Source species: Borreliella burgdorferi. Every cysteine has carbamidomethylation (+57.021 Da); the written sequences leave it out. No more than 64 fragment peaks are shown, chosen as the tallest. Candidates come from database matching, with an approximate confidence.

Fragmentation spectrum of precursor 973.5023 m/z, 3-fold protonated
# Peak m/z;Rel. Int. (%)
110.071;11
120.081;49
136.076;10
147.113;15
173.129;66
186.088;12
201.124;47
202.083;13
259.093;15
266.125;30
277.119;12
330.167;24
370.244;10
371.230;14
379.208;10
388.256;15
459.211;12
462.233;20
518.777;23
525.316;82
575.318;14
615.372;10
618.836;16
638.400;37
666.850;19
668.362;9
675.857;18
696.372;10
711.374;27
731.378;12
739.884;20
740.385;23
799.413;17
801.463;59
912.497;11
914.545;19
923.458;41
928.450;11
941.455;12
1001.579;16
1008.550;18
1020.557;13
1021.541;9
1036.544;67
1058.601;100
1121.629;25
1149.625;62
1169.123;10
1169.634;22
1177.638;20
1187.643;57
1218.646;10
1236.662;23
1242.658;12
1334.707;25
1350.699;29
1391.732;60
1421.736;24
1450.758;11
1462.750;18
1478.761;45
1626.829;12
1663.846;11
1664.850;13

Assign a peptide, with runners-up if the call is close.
{"(ac)-SLEEPM(ox)RQIISNAGFEGSIYIHQIK": "90%"}

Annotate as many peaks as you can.
110.071 imm H; 120.081 imm F; 136.076 imm Y; 147.113 y1; 370.244 y3-H2O; 371.230 y3-NH3; 379.208 int. IHQ; 388.256 y3; 525.316 y4; 638.400 y5; 696.372 y12^2; 801.463 y6; 914.545 y7; 1001.579 y8; 1058.601 y9; 1169.634 y10-H2O; 1187.643 y10; 1334.707 y11; 1391.732 y12; 1663.846 y15; 1664.850 y15+i

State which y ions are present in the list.
y1, y3, y4, y5, y6, y7, y8, y9, y10, y11, y12 and y15.

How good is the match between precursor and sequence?
The m/z should be 973.4954 in theory, so the error is +7.1 ppm.